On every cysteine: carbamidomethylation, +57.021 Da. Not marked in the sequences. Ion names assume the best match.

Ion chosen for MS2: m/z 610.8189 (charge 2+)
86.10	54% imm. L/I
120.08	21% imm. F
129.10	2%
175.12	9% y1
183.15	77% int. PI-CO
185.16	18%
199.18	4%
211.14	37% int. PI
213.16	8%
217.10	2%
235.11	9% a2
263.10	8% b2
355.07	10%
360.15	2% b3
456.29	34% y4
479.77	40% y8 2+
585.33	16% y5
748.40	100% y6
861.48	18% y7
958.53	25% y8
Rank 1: FDPIYEPIAR, 99%
Calculated monoisotopic mass: 1219.6237 Da
Mass error: -0.4 ppm
Bond coverage: 6 of 9
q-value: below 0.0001
Species: Pseudomonas putida
Measured neutral mass: 1219.623 Da
Residues whose order the peaks leave open: F1-D2, P7-A9

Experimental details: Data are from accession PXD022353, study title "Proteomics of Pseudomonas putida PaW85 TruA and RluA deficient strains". The sample originates from Pseudomonas putida KT2440. Sample conditions: strain: PaW85 (KT2440 isogenic); material: whole cells; genotype: truA deletion; medium: M9 glucose + casamino acids; time: mid-log phase. Digested with trypsin. Instrument: LTQ Orbitrap XL.